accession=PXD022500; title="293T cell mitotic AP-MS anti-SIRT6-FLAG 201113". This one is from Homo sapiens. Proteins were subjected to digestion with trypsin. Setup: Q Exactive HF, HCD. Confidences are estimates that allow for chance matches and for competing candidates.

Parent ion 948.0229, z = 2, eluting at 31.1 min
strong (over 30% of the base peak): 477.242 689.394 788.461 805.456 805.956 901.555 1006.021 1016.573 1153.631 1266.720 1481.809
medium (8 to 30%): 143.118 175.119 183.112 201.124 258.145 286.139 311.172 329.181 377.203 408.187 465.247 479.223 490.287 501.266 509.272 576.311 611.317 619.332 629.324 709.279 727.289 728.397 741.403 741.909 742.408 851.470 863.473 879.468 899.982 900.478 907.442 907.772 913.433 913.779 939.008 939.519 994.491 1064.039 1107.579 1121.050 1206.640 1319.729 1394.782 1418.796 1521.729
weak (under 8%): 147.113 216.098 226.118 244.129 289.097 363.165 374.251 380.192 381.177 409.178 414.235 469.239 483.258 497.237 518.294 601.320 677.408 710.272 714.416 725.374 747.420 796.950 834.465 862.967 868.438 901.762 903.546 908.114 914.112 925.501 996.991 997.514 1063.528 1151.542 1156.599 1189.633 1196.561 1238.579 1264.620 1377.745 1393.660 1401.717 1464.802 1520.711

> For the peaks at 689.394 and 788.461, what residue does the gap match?
gap=99.067; residue=valine (V); residue mass=99.068

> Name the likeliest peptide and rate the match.
(cam)-LDKSQIHDIVLVGGSTR
Match probability: 0.85

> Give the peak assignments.
1153.631 -> y11 | 1016.573 -> y10 | 477.242 -> y5 | 805.956 -> y15 2+ 13C | 689.394 -> y7 | 901.555 -> y9 | 805.456 -> y15 2+ | 1266.720 -> y12 | 1481.809 -> y14 | 788.461 -> y8 | 143.118 -> a1 | 576.311 -> y6 | 742.408 -> b6 | 629.324 -> b5 | 1394.782 -> y13 | 329.181 -> internal SQI | 501.266 -> b4 | 994.491 -> b8 | 286.139 -> b2 | 939.008 -> parent-H2O 2+ | 863.473 -> y16 2+ 13C | 1418.796 -> b12 | 175.119 -> y1 | 879.468 -> b7 | 1206.640 -> b10 | 741.909 -> y14 2+ 13C | 258.145 -> a2 | 611.317 -> b5-H2O | 741.403 -> y14 2+ | 311.172 -> internal SQI-H2O | 1107.579 -> b9 | 851.470 -> a7 | 465.247 -> internal HDIV | 1319.729 -> b11 | 862.967 -> y16 2+ | 414.235 -> b3 | 714.416 -> a6 | 216.098 -> internal SQ | 1377.745 -> y13-NH3 | 796.950 -> y15-NH3 2+ | 244.129 -> internal DK | 483.258 -> b4-H2O | 725.374 -> b6-NH3

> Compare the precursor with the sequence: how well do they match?
Theoretical m/z 948.0209; mass error +2.1 ppm.

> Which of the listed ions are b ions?
b2, b3, b4, b5, b6, b7, b8, b9, b10, b11 and b12.

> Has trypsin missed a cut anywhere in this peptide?
1, C-terminal to K3.